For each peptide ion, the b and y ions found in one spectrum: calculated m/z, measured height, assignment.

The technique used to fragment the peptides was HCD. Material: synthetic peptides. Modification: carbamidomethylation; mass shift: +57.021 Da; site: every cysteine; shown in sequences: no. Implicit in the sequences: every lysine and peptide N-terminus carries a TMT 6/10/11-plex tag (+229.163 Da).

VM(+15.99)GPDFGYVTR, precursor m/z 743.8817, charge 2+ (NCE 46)
175.12 100 y1
276.17 17 y2
329.24 57 b1
375.24 9 y3
476.27 7 b2
533.30 6 b3
538.30 5 y4
595.32 13 y5
742.39 100 y6
745.38 13 b5
857.42 4 y7
892.44 2 b6
949.47 5 b7
954.47 5 y8
1011.49 12 y9

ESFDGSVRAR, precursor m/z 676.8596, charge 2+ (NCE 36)
175.12 31 y1
246.16 10 y2
323.19 6 y6 2+
359.21 30 b1
446.24 12 b2
497.76 5 y9 2+
501.33 8 y4
554.29 18 b8 2+
589.80 23 b9 2+
593.31 9 b3
645.38 96 y6
708.34 100 b4
765.36 7 b5
852.39 23 b6
907.47 4 y8
951.46 11 b7
994.51 10 y9
1107.56 7 b8